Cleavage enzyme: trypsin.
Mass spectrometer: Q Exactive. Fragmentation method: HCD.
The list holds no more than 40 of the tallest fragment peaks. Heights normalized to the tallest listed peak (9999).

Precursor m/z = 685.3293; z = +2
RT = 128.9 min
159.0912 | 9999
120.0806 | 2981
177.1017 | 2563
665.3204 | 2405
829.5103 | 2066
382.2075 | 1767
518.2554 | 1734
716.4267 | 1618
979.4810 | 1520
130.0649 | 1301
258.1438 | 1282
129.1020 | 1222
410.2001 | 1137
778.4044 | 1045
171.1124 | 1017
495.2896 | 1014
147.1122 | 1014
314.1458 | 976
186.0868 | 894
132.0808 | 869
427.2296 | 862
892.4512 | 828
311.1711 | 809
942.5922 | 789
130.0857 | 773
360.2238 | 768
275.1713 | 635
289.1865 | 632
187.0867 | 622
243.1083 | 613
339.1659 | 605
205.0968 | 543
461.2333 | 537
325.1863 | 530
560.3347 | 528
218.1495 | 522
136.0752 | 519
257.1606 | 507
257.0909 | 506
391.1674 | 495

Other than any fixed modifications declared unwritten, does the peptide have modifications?
Negative.

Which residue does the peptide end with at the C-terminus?
K (lysine).

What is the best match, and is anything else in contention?
GFWSNLFGGEQK
Probability correct: 99%
Other possibilities: n/a

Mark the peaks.
120.0806 Imm-F; 129.1020 y1-H2O; 130.0857 y1-NH3; 147.1122 y1; 159.0912 Imm-W; 177.1017 a2; 187.0867 b2-H2O; 205.0968 b2; 257.1606 y2-H2O; 258.1438 y2-NH3; 275.1713 y2; 461.2333 y4; 518.2554 y5; 665.3204 y6; 778.4044 y7; 892.4512 y8; 979.4810 y9

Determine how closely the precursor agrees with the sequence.
The calculated m/z equals 685.3304; accordingly, the error equals -1.6 ppm.

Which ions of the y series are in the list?
y1, y2, y4, y5, y6, y7, y8 and y9.